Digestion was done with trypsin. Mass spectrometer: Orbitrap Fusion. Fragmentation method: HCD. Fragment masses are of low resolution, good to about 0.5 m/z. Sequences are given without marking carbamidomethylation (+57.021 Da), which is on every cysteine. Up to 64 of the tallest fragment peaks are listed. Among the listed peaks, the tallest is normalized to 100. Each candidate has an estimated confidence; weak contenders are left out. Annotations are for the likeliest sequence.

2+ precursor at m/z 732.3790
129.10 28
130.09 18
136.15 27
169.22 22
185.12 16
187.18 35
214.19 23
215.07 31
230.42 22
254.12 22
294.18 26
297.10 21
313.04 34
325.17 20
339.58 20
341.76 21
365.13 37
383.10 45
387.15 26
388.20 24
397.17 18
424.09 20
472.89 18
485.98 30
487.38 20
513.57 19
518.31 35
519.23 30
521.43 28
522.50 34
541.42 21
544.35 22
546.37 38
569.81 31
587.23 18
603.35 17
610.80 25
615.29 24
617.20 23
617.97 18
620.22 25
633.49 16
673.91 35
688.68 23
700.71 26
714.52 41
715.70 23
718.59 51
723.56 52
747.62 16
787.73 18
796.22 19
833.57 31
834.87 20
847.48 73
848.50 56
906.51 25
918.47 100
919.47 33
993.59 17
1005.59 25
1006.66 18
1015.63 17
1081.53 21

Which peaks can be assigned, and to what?
487.38 [y4]; 544.35 [y5 +G]; 718.59 [y7 +SS]; 847.48 [y8 +E]; 918.47 [y9 +A]; 1081.53 [y10 +Y]; 541.42 [y10²⁺]; 569.81 [y11²⁺ +G]; 383.10 [b4]; 546.37 [b5 +Y]; 617.20 [b6 +A]; 833.57 [b8 +ES]; 365.13 [b4-H2O]; 518.31 [a5]; 723.56 [prec-H2O²⁺]; 136.15 [Y immonium]; 919.47 [y9 13C]

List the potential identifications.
{"[-17.0265]-QLTGYAESSGIAKR": "secure"}

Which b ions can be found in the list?
b4, b5, b6 and b8.

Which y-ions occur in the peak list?
y4, y5, y7, y8, y9, y10 and y11.

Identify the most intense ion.
m/z 918.47 is identified as y9, representing the last 9 residues (AESSGIAKR), charge 1+.

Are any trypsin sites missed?
Missed after K13; count 1.